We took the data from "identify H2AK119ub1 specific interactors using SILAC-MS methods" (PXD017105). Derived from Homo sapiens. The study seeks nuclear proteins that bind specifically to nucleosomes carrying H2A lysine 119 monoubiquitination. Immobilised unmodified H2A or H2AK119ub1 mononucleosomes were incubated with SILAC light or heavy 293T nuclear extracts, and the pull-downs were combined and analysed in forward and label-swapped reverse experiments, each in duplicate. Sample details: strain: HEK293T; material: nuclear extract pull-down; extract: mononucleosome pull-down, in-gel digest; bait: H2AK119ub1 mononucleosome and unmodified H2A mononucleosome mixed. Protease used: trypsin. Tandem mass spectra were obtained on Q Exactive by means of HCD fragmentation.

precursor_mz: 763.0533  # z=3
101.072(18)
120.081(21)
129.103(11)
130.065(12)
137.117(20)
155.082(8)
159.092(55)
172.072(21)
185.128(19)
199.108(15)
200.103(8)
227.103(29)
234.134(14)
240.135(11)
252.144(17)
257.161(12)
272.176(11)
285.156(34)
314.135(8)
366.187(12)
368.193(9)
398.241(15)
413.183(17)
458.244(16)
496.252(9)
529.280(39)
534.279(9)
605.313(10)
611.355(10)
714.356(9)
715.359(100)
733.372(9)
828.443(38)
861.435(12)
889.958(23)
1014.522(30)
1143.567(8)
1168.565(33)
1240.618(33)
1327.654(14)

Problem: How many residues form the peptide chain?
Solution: Length: 19 residues.

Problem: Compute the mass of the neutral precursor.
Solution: The value is 2286.138 Da, the product of (m/z − 1.00728) and 3.

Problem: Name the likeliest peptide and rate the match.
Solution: DK(+8.01)NPAAQQVSPEWIWAC(+57.02)IR(+10.01)
Match confidence: 0.99

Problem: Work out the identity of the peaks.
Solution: 715.359: y5; 159.092: immonium W; 529.280: y4; 828.443: y6; 1240.618: y9; 1014.522: y7; 227.103: internal-PE; 185.128: y1; 101.072: immonium Q; 252.144: b2; 413.183: internal-PEW; 458.244: y3; 199.108: internal-PE-CO; 1327.654: y10; 234.134: b2-H2O; 861.435: b8; 366.187: b3; 240.135: internal-PAA; 605.313: b6; 534.279: b5; 733.372: b7; 496.252: internal-PAAQQ; 368.193: internal-PAAQ; 200.103: internal-AQ; 314.135: internal-SPE; 1143.567: y8

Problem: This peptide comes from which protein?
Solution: DNA ligase 3 (LIG3, P49916), residues 983 to 1001.